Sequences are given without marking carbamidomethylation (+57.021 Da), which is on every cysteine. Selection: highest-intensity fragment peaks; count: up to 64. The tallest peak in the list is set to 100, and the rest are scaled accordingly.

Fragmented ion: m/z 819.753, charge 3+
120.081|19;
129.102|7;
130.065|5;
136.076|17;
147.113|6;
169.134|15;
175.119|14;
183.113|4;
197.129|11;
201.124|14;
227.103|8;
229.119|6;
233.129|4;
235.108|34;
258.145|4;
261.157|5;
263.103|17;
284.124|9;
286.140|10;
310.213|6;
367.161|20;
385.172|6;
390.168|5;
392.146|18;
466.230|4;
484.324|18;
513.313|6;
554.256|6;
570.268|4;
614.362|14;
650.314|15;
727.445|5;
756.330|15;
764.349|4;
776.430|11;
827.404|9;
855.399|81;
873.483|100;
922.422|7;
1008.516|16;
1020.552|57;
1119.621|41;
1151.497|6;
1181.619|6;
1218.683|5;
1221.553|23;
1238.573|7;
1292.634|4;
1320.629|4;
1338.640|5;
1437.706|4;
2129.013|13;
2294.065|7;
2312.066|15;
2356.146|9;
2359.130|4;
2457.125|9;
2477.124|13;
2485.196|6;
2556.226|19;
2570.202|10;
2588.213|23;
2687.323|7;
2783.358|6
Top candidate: FHGDIDAVPEGTVVFPYEPLVR 0.90
Mods: none
Theoretical neutral mass: 2456.2376 Da
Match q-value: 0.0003
Order not fixed by the main ion series: F1-I5, D6-A7, P9-T12, Y17-E18, P19-V21
Peak assignments:
120.081|19 "immonium F";
129.102|7 "n/a";
130.065|5 "n/a";
136.076|17 "immonium Y";
147.113|6 "n/a";
169.134|15 "internal-VP-CO";
175.119|14 "y1+";
183.113|4 "internal-TV-H2O";
197.129|11 "internal-VP";
201.124|14 "internal-TV";
227.103|8 "internal-PE";
229.119|6 "internal-DI";
233.129|4 "n/a";
235.108|34 "n/a";
258.145|4 "internal-GTV";
261.157|5 "n/a";
263.103|17 "n/a";
284.124|9 "internal-PEG";
286.140|10 "internal-GDI";
310.213|6 "internal-PLV";
367.161|20 "n/a";
385.172|6 "internal-PEGT";
390.168|5 "internal-PYE";
392.146|18 "n/a";
466.230|4 "n/a";
484.324|18 "y4+";
513.313|6 "n/a";
554.256|6 "n/a";
570.268|4 "b5+";
614.362|14 "n/a";
650.314|15 "n/a";
727.445|5 "n/a";
756.330|15 "b7+";
764.349|4 "n/a";
776.430|11 "y6+";
827.404|9 "a8+";
855.399|81 "b8+";
873.483|100 "y7+";
922.422|7 "n/a";
1008.516|16 "n/a";
1020.552|57 "y8+";
1119.621|41 "y9+";
1151.497|6 "n/a";
1181.619|6 "n/a";
1218.683|5 "y10+";
1221.553|23 "b12-H2O+";
1238.573|7 "n/a";
1292.634|4 "n/a";
1320.629|4 "b13-H2O+";
1338.640|5 "b13+";
1437.706|4 "b14+";
2129.013|13 "n/a";
2294.065|7 "n/a";
2312.066|15 "n/a";
2356.146|9 "n/a";
2359.130|4 "n/a";
2457.125|9 "n/a";
2477.124|13 "n/a";
2485.196|6 "n/a";
2556.226|19 "n/a";
2570.202|10 "n/a";
2588.213|23 "n/a";
2687.323|7 "n/a";
2783.358|6 "n/a"

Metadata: enzyme=trypsin. These spectra were measured on Orbitrap Exploris 480.